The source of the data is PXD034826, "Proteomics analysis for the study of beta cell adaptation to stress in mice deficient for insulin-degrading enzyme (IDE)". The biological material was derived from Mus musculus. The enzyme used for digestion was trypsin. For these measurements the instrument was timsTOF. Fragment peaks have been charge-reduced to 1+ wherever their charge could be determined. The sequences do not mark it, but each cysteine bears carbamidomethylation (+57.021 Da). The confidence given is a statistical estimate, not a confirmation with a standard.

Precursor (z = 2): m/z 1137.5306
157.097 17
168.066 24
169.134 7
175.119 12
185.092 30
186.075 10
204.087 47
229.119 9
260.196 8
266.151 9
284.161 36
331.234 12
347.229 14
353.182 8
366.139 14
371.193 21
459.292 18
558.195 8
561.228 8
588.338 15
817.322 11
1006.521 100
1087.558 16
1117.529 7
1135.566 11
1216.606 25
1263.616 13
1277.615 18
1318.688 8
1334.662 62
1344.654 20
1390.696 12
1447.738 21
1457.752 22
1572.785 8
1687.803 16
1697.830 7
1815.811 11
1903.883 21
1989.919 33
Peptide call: SPVSSEDDLQEEEQLEQAIK, probability 99%
Mods: none
Chemical formula: C94H152N24O41
Calculated mass: 2273.0547 Da
Share of listed intensity explained: 42%
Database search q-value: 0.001
Termini: one end was not made by the enzyme
Order not shown by the fragments: S1-P2, S5-E6, E12-L15, I19-K20
Fragment assignments:
157.097 17 a2
168.066 24 unknown
169.134 7 unknown
175.119 12 unknown
185.092 30 b2
186.075 10 unknown
204.087 47 unknown
229.119 9 internal-DL
260.196 8 y2
266.151 9 b3-H2O
284.161 36 b3
331.234 12 y3
347.229 14 unknown
353.182 8 b4-H2O
366.139 14 unknown
371.193 21 b4
459.292 18 y4
558.195 8 unknown
561.228 8 unknown
588.338 15 y5
817.322 11 b8
1006.521 100 unknown
1087.558 16 y9
1117.529 7 unknown
1135.566 11 unknown
1216.606 25 y10
1263.616 13 unknown
1277.615 18 unknown
1318.688 8 unknown
1334.662 62 unknown
1344.654 20 y11
1390.696 12 unknown
1447.738 21 unknown
1457.752 22 y12
1572.785 8 y13
1687.803 16 y14
1697.830 7 unknown
1815.811 11 unknown
1903.883 21 y16
1989.919 33 unknown